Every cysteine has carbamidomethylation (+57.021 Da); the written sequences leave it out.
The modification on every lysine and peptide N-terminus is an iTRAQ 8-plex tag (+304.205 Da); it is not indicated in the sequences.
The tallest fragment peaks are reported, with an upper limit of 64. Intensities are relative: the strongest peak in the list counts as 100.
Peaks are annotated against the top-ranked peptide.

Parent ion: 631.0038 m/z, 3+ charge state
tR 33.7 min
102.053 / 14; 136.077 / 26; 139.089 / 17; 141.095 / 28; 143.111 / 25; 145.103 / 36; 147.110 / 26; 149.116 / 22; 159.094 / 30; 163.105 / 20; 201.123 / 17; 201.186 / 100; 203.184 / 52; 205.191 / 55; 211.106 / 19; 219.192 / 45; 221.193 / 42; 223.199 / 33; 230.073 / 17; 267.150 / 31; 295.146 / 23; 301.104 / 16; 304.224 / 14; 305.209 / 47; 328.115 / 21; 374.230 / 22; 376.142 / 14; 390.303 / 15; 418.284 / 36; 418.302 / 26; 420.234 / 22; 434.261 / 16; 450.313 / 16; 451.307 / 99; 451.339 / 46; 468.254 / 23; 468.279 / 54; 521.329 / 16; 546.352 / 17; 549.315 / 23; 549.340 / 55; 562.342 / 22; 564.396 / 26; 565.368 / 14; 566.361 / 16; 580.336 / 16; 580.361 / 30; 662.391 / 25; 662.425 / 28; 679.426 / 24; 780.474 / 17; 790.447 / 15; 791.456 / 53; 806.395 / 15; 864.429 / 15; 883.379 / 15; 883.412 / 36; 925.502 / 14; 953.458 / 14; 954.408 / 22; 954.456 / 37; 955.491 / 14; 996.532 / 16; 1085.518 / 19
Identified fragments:
  580.361 y(2) +EK
  883.412 b(5)
  954.456 b(6) +A
  562.342 y(2)-18
ID: SFNDDAMLIEK
Reliability: probable, 90%
Not ruled out: -
Modifications: only the fixed ones
Elemental formula: C69[13C]14H135N19[15N]2O26S
Theoretical neutral mass: 1890.0018 Da
Cleavages seen: 3 of 10
Neutral mass: 1889.990 Da
Residues the ladder does not order: S1-D5, M7-I9, E10-K11

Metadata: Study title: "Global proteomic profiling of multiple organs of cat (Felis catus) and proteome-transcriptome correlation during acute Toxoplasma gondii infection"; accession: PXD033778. The sample analysed here came from Felis catus. Conditions of this sample: time: 7 days post-infection. The protein sample was treated with trypsin for digestion. These spectra were measured on TripleTOF 5600.